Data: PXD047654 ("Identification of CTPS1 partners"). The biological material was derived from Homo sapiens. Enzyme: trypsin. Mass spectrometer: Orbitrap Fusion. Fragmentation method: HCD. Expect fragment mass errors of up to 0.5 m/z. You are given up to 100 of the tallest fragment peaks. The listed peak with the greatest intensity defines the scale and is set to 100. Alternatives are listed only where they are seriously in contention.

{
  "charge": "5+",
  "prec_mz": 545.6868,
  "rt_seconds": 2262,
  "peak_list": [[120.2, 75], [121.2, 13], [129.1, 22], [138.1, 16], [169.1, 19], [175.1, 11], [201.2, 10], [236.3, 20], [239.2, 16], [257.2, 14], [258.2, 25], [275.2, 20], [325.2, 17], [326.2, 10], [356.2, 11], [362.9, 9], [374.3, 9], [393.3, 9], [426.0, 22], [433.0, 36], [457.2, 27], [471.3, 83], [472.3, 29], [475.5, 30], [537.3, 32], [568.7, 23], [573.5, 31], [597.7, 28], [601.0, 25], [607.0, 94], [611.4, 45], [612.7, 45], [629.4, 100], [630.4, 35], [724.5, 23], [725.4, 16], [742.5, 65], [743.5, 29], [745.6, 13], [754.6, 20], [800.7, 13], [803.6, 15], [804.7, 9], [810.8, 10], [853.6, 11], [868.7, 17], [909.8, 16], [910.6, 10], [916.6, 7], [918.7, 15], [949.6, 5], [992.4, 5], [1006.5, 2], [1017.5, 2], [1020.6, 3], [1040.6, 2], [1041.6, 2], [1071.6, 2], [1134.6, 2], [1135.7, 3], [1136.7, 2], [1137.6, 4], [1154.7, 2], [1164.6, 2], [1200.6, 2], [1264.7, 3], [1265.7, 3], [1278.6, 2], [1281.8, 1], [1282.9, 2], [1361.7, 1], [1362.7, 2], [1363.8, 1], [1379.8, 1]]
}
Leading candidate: AM[Oxidation]HTPKPAVGEEKDINTFLGTPVQK
Conf.: high, 99%
PTMs: oxidation on M2 | Molecular formula: C120H194N32O38S | Monoisotopic mass: 2723.3953 Da | Mass error: +0.9 ppm | Intensity explained: 61% | Backbone bonds with an ion: 14 of 24 | Protein: Proliferation marker protein Ki-67 (MKI67, P46013) | Organism: Homo sapiens | Observed mass: 2723.398 Da | Order not shown by the fragments: A1-H3, P5-A8, G10-E11, K13-D14, N16-T17, G20-T21, Q24-K25
Fragment matches:
629.4,y6
471.3,y4
120.2,imm(F)
742.5,y7
611.4,y6-18
612.7,b17^3
630.4,y6 iso1
475.5,b9^2
472.3,y4 iso1
743.5,y7 iso1
457.2,b4
258.2,y2-17
724.5,y7-18 or y20^3
129.1,y1-18
426.0,b8^2
236.3,y4^2
754.6,b14^2
275.2,y2
138.1,y2^2
918.7,b17^2
257.2,y2-18
745.6,b14-18^2
356.2,b3
810.8,b15^2
374.3,y3
949.6,b9
992.4,b18^2
1264.7,b12
1265.7,b12 iso1
1135.7,b11
1136.7,b11 iso1